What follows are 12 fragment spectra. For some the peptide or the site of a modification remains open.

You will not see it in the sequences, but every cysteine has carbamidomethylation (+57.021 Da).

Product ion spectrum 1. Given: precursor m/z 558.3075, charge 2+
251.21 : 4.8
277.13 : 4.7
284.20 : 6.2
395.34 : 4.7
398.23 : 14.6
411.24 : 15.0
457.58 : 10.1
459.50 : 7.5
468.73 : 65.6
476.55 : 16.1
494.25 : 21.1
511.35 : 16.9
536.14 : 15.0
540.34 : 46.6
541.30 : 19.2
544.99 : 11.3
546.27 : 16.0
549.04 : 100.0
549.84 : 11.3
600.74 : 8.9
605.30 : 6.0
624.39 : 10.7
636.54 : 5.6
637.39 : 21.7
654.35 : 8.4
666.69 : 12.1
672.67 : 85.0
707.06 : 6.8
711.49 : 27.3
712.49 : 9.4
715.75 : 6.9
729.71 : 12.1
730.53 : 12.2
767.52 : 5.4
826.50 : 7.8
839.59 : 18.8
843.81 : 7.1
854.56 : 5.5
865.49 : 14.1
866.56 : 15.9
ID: no confident match

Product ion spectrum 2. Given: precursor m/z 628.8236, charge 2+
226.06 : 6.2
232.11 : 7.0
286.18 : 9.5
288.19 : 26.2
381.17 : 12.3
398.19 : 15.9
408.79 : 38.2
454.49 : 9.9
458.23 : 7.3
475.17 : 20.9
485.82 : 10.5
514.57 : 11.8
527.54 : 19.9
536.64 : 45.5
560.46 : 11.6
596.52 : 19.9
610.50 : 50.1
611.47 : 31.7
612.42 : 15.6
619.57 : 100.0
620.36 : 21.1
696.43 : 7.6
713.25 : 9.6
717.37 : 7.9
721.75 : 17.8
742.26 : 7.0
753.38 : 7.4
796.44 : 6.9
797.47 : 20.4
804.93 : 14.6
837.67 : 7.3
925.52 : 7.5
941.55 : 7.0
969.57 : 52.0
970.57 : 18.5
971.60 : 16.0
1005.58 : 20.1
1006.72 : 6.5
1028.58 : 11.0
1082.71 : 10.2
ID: none found

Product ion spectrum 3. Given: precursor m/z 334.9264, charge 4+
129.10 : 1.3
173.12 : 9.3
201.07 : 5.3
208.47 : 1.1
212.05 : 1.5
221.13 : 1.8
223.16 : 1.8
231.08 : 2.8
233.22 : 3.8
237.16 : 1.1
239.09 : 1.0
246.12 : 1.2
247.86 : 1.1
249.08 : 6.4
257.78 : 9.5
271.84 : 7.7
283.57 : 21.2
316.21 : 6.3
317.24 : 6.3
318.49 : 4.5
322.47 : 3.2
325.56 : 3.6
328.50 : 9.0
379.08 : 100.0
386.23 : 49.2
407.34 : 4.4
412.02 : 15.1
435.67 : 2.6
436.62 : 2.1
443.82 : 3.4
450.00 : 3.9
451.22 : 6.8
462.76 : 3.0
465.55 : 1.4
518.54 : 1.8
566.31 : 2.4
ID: no confident match

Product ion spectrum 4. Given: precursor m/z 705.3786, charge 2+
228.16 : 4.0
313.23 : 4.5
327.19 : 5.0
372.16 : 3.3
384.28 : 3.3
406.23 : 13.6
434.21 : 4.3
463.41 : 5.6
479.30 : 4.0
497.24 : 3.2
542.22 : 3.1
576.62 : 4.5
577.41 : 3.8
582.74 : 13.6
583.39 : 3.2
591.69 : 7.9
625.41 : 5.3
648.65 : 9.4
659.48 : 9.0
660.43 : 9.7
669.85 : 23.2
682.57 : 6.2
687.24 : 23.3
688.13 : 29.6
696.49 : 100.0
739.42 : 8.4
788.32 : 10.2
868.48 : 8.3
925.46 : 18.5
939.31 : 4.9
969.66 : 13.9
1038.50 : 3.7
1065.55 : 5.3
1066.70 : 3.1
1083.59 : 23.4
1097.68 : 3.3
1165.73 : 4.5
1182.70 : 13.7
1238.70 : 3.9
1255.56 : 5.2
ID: no peptide assigned

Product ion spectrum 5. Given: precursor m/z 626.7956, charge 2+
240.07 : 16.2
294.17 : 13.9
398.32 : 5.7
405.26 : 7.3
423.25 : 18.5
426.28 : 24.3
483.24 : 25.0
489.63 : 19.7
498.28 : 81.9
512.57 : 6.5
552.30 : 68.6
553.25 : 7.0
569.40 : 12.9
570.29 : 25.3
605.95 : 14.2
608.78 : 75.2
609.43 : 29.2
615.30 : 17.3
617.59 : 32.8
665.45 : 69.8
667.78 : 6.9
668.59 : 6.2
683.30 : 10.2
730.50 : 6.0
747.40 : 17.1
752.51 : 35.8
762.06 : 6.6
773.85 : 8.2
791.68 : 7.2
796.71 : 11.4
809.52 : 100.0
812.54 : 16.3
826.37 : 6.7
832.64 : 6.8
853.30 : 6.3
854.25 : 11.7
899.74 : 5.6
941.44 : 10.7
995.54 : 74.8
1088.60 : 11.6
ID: EQWGSLEEFK (99%)
Elemental formula: C57H81N13O19
Explained intensity: 69%
From protein: Superoxide dismutase [Mn/Fe] 1 (sodA, P0A0J1)
Residues: 104-113
Fragment annotation: [(294.17, "y(2)"), (423.25, "y(3)"), (552.30, "y(4)"), (665.45, "y(5)"), (752.51, "y(6)"), (809.52, "y(7)"), (995.54, "y(8)"), (498.28, "y(8)++"), (240.07, "b(2)-H2O"), (426.28, "b(3)-H2O"), (483.24, "b(4)-H2O"), (570.29, "b(5)-H2O"), (683.30, "b(6)-H2O"), (812.54, "b(7)-H2O"), (941.44, "b(8)-H2O"), (1088.60, "b(9)-H2O"), (617.59, "precursor-H2O++"), (553.25, "y(4) iso1")]

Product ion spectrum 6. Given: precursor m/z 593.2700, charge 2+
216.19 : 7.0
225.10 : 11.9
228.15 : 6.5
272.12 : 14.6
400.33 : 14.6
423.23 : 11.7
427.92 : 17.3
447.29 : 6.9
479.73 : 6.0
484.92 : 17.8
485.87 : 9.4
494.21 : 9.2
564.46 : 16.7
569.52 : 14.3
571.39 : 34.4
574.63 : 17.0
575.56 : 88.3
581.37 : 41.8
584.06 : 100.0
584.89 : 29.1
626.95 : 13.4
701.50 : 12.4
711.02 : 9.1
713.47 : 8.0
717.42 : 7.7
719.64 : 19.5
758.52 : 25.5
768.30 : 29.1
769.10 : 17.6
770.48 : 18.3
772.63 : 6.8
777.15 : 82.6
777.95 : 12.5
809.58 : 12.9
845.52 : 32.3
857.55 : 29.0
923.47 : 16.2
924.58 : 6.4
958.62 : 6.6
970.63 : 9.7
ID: no reliable match

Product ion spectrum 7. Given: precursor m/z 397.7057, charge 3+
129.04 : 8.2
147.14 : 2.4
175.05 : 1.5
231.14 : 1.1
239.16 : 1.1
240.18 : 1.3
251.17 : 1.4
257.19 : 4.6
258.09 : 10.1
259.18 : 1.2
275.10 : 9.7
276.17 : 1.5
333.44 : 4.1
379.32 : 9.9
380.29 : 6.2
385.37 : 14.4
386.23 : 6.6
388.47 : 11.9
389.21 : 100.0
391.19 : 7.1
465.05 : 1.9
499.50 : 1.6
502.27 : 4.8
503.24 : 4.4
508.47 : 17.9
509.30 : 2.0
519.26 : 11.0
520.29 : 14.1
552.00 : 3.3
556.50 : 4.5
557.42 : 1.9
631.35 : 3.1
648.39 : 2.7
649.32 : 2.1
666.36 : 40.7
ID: no confident match

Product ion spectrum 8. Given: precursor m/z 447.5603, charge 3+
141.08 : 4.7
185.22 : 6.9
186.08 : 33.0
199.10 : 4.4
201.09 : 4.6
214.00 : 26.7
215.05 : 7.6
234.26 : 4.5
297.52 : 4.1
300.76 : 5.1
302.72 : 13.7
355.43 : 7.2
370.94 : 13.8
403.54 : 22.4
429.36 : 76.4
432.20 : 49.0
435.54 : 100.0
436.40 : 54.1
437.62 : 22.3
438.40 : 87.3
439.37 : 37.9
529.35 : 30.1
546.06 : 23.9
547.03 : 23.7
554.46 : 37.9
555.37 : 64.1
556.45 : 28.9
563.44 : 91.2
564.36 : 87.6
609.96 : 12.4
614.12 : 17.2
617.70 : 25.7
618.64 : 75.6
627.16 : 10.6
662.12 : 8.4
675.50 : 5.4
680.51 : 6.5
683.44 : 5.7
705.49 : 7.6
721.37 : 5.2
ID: no reliable match

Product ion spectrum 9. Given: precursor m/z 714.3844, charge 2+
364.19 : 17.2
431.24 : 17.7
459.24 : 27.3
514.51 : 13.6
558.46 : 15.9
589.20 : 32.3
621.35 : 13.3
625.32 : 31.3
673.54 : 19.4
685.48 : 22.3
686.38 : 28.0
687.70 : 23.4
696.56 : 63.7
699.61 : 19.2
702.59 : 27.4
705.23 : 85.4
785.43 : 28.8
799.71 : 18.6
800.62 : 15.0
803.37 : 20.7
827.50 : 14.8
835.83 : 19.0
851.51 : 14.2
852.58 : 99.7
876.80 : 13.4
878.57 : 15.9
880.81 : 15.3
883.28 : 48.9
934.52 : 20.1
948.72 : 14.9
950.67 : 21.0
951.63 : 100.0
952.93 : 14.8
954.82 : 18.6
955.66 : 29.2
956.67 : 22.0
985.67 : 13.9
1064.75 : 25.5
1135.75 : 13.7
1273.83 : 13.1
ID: unknown

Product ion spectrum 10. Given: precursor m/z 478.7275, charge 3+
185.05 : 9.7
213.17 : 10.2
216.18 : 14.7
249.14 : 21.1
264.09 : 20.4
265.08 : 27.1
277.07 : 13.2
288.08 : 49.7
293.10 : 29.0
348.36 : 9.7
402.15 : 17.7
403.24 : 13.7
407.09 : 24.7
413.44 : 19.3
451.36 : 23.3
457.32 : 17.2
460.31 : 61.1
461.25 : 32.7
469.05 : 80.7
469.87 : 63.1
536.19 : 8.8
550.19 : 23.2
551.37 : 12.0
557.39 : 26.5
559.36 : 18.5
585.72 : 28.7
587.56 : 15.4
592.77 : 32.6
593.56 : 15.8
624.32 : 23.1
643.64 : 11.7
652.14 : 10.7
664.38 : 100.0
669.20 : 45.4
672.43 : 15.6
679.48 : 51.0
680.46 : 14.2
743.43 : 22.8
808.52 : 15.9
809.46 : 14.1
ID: no confident match

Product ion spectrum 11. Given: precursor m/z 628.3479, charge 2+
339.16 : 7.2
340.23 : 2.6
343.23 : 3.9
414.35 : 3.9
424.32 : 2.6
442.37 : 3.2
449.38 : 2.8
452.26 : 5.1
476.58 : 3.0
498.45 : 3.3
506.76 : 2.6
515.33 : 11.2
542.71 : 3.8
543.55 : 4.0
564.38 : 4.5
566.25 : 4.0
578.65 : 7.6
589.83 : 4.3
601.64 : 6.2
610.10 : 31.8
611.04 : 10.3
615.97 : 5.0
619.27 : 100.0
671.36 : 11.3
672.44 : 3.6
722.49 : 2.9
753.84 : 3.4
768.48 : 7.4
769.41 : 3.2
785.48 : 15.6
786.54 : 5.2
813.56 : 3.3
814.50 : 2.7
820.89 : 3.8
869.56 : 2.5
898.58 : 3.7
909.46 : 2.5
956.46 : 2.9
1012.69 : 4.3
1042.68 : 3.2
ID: unidentified

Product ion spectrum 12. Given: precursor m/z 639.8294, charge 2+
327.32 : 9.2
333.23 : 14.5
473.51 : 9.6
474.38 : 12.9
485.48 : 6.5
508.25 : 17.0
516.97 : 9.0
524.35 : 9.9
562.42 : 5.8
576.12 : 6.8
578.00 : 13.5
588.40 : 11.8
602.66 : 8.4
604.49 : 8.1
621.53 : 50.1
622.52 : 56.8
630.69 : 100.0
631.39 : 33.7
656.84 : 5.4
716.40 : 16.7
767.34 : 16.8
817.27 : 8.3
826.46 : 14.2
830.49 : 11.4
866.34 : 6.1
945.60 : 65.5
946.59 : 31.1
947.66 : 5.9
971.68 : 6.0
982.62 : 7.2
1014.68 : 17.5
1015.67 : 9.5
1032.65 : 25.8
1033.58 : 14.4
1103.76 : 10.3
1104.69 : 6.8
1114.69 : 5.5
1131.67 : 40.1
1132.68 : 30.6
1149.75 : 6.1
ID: unknown

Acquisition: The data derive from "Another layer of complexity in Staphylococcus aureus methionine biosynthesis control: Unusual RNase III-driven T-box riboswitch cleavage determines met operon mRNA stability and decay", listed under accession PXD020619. This one is from Staphylococcus aureus subsp. aureus str. Newman. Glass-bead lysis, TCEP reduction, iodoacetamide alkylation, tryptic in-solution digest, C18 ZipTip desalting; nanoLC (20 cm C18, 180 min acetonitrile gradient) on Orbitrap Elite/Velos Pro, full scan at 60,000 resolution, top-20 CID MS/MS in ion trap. The digest was prepared with trypsin. Low-resolution MS/MS; allow 0.5 m/z on fragment masses.